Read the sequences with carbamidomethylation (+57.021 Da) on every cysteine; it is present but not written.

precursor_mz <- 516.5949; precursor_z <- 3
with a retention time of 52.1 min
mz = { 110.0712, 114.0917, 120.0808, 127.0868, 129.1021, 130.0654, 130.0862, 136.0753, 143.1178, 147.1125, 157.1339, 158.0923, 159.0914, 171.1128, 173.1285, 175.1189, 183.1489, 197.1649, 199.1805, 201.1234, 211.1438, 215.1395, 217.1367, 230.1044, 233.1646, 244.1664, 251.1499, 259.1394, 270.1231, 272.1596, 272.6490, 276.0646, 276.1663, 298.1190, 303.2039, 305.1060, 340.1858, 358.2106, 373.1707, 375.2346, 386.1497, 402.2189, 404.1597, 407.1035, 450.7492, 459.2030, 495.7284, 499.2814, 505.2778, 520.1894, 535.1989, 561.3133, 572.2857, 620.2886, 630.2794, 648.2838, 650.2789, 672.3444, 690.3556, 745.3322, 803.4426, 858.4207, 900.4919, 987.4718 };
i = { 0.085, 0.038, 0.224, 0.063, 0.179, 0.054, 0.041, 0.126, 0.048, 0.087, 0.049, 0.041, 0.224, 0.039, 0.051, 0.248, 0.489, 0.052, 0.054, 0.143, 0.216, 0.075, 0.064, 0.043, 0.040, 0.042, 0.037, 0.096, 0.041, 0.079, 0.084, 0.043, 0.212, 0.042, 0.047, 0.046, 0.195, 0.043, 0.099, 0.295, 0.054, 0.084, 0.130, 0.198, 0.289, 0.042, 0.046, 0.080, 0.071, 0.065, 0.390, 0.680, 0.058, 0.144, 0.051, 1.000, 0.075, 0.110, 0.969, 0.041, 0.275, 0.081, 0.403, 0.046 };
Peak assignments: y1 +R 175.1189, y2 +T 276.1663, y3 +V 375.2346, y4 +W 561.3133, y5 +E 690.3556, y6 +I 803.4426, y6^2 402.2189, y7 +P 900.4919, y7^2 450.7492, b3 +KCD 404.1597, b4 +M 535.1989, b5 +I 648.2838, b6 +P 745.3322, b6^2 373.1707, b7 +I 858.4207, y1-NH3 158.0923, y2-NH3 259.1394, y3-NH3 358.2106, y4-NH3^2 272.6490, y5-H2O 672.3444, b3-H2O 386.1497, a5 620.2886, internal-VT-CO 173.1285, internal-IP-CO 183.1489, internal-VT 201.1234, internal-IP 211.1438, internal-CD 276.0646, internal-PIE 340.1858, internal-CDM 407.1035, internal-CDMI 520.1894, imm W 159.0914
Peptide matches:
1) KCDMIPIEWVTR (99%)
Modified residues: only the fixed ones
Chemical formula: C68H110N18O19S2
Theoretical neutral mass: 1546.7636 Da
Matched intensity: 77%
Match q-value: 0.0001
Species: Psylliodes chrysocephalus
Precursor neutral mass: 1546.763 Da

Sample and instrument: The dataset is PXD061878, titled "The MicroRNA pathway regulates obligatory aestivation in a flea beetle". The sample was sourced from Psylliodes chrysocephalus. Recorded for this sample: material: whole body, adult females (pool of 4). The digestion used trypsin. Precursors were fragmented using HCD; instrument: Q Exactive.